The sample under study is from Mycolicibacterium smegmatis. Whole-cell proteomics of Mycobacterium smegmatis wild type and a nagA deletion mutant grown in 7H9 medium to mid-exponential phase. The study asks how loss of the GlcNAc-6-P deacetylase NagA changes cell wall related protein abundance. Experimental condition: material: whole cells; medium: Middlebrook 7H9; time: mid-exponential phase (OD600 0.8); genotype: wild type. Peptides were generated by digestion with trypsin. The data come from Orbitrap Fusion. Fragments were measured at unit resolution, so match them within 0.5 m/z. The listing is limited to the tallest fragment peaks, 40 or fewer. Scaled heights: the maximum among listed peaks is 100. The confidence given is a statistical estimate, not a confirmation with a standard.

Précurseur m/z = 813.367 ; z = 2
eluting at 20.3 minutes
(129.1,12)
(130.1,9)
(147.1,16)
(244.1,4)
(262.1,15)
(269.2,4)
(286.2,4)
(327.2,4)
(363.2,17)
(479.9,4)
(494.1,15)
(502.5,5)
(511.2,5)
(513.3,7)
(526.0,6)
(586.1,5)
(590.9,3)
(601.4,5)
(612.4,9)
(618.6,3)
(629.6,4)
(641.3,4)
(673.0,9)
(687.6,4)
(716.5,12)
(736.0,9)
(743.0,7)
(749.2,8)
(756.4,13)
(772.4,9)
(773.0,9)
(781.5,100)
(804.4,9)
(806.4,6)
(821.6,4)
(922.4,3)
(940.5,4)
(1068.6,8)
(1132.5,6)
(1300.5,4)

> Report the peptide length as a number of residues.
Number of residues: 14.

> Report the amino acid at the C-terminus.
The residue is lysine (K).

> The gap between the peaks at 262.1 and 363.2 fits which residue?
The difference is 101.1, which corresponds to threonine (T), residue mass 101.0.

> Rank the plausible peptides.
#1 ERVQGADM(+15.99)TQMTDK (near certain)

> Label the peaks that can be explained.
129.1,y1-H2O+
147.1,y1+
244.1,y2-H2O+
262.1,y2+
269.2,b2-NH3+
286.2,b2+
363.2,y3+
494.1,y4+
513.3,b4+
612.4,y11-H2O++
641.3,b6+
756.4,b7+
804.4,parent-H2O++
1132.5,b10+

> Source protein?
Broad-specificity linear acyl-CoA dehydrogenase FadE5 (fadE5, Q3L887), residues 325 to 338.

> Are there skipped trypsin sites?
Missed after R2; count 1.

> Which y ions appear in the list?
y1, y2, y3 and y4.